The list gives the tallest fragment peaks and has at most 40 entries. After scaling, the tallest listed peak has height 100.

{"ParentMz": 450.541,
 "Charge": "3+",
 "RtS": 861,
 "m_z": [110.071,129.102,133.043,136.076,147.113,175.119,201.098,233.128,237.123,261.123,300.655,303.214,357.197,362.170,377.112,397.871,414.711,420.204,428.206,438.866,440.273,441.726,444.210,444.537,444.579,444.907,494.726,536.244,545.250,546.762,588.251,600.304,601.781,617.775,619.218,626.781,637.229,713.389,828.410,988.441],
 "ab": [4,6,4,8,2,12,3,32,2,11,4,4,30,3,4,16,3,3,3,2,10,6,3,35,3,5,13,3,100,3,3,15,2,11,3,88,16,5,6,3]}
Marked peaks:
  110.071 H immonium
  133.043 C(cam) immonium
  136.076 Y immonium
  175.119 y1
  233.128 a2
  261.123 b2
  300.655 y4^2
  303.214 y2
  357.197 y5^2
  362.170 b3
  377.112 int(TC[+57.0215]D)
  414.711 y6^2
  440.273 y3
  444.537 precursor-H2O^3
  494.726 y7^2
  536.244 y8-H2O^2
  545.250 y8^2
  588.251 b9^2
  600.304 y4
  617.775 y9-H2O^2
  619.218 b5-H2O
  626.781 y9^2
  637.229 b5
  713.389 y5
  828.410 y6
  988.441 y7
Leading candidate: PYTC[+57.0215]DIC[+57.0215]HKR
Probability correct: 99%
Modified residues: carbamidomethylation on C4 and carbamidomethylation on C7; Formula: C56H88N18O17S2; Monoisotopic mass: 1348.6016 Da; Share of listed intensity explained: 88%; Precursor neutral mass: 1348.601 Da

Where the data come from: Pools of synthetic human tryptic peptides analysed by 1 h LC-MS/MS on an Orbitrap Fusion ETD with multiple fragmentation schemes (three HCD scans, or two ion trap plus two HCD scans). The sample: run type: standard. Peptide fragmentation: HCD. Origin: chemical peptide synthesis.